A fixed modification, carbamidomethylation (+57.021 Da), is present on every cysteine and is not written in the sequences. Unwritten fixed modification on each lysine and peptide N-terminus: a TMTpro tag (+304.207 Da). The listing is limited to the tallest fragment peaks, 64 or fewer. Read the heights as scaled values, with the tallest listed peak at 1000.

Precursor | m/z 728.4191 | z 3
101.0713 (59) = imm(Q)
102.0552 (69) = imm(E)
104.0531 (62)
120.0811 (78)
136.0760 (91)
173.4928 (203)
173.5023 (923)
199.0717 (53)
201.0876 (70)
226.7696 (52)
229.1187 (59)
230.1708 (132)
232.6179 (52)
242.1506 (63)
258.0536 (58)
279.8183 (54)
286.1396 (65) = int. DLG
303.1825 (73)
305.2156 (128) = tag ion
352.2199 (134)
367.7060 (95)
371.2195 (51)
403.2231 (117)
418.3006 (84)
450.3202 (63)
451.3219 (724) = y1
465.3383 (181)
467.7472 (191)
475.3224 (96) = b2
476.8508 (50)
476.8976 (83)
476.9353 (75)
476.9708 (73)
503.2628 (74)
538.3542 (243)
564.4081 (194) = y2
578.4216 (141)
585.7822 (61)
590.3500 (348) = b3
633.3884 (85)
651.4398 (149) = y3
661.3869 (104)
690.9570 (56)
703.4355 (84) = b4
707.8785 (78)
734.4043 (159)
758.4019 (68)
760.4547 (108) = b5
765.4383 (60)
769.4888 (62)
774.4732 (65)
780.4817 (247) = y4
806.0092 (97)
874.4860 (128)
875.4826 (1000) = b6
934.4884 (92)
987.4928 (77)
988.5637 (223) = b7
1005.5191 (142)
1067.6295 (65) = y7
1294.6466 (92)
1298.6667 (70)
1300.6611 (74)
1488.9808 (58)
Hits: {"GIDLGDIQSSIESIK": 0.99}
Monoisotopic mass: 2182.2342 Da; Error: +0.6 ppm; Share of listed intensity explained: 40%; Bonds covered: 11 of 14; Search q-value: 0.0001; Protein: Oxysterol-binding protein-related protein 8 (Osbpl8, B9EJ86); Residues: 824-838; Organism: Mus musculus; Stretches of unproven order: G1-I2, S9-I11

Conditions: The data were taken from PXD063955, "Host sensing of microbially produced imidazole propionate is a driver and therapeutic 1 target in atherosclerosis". Sampled organism(s): Mus musculus. Cleaved with trypsin. Instrument and fragmentation method: Orbitrap Fusion, HCD.